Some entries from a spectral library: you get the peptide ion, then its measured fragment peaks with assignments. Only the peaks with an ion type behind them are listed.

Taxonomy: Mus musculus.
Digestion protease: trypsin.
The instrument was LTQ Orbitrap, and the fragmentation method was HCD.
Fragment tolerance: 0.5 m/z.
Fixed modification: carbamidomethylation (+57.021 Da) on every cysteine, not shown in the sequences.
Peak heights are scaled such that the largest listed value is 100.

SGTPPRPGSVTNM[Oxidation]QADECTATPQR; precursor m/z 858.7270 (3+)
157.1	11	y1-H2O
175.2	17	y1
246.1	15	b3
383.2	15	y3-NH3
400.3	100	y3
401.3	15	y3 isotope
501.4	42	y4
502.4	8	y4 isotope
572.4	24	y5
576.4	6	b12++
596.3	17	b6
640.8	6	b13-H2O++
673.4	32	y6
674.4	8	y6 isotope
833.5	40	y7
834.4	14	y7 isotope
908.6	13	a10
936.6	18	b10
937.5	7	b10 isotope
944.4	10	y8-H2O
962.5	33	y8
963.5	13	y8 isotope
1019.6	9	b11-H2O
1037.6	18	b11 or b20++
1077.5	60	y9
1078.5	29	y9 isotope
1116.5	7	y20++
1133.7	13	b12-H2O
1148.6	45	y10
1149.5	23	y10 isotope
1151.6	21	b12
1152.7	10	b12 isotope
1165.1	8	y21++
1206.7	6	y22-H2O++
1259.6	8	y11-NH3
1276.6	16	y11
1277.6	8	y11 isotope
1298.7	6	b13
Confidence in the match: secure

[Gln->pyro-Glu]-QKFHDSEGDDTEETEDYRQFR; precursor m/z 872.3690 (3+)
175.2	20	y1
240.2	11	b2
369.3	16	b3-H2O
385.4	100	y5++
387.2	12	b3
450.3	10	y3
524.3	32	b4
525.4	11	b4 isotope
558.0	7	y8++
639.4	25	b5
640.3	9	b5 isotope
726.4	9	b6
737.4	30	y11++
743.9	54	y18+++
752.4	8	y5-NH3
769.5	19	y5
770.5	8	y5 isotope
794.9	21	y12++
855.5	10	b7
867.5	19	y6-NH3
880.9	21	y14++
945.5	15	y15++
988.9	46	y16++
1027.5	8	b9
1046.5	47	y17++
1097.6	9	y8-NH3
1115.0	14	y18++
1142.5	10	b10
Confidence in the match: secure

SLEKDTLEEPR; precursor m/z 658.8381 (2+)
173.1	100	a2
175.2	40	y1
201.1	56	b2
272.2	100	y2
401.2	23	y3
494.5	24	y8++
530.2	17	y4
559.2	41	y9++
573.3	27	b5
615.4	29	y10++
744.3	63	y6
859.5	92	y7
860.4	19	y7 isotope
987.6	33	y8
988.4	19	y8 isotope
1116.6	42	y9
Confidence in the match: secure